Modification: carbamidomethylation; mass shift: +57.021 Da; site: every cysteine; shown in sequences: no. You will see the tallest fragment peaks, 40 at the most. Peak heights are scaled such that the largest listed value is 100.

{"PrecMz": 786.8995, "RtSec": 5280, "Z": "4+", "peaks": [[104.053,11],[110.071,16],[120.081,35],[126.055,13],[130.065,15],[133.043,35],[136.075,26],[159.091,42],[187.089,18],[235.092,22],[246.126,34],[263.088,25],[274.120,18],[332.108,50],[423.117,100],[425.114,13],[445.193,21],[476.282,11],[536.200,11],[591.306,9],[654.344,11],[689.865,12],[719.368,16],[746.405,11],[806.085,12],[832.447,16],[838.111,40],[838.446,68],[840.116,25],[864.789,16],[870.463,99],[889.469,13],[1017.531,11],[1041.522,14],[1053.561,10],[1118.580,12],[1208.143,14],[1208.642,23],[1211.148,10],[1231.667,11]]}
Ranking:
1. MMCIPPPNVTGSLHLGHALTNAIQDSLTR - 0.90
PTMs: only the fixed ones
Formula: C134H222N40O41S3
Residues whose order the peaks leave open: P7-A18, N21-A22, S26-R29
Peak annotations: {"imm. M": 104.05, "imm. H": 110.07, "imm. C(cam)": 133.04, "a2": 235.09, "int(CI-CO)": 246.13, "b2": 263.09, "int(CI)": 274.12, "b3": 423.12, "y4": 476.28, "b4": 536.20, "y5": 591.31, "y6": 719.37, "y7": 832.45, "y24+++": 838.11, "y24+++ iso1": 838.45, "y25+++": 870.46, "y9": 1017.53, "y10": 1118.58, "y23++": 1208.14, "y23++ iso1": 1208.64, "y11": 1231.67}

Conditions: The origin of the sample is Homo sapiens. Experimental condition: extract: whole proteome; method: triplex SILAC (light/medium/heavy), basic reversed-phase fractionation, Q Exactive; silac mix: light lenalidomide 1 uM, medium lenalidomide 10 uM, heavy DMSO; fraction: 11. Fragmentation: HCD.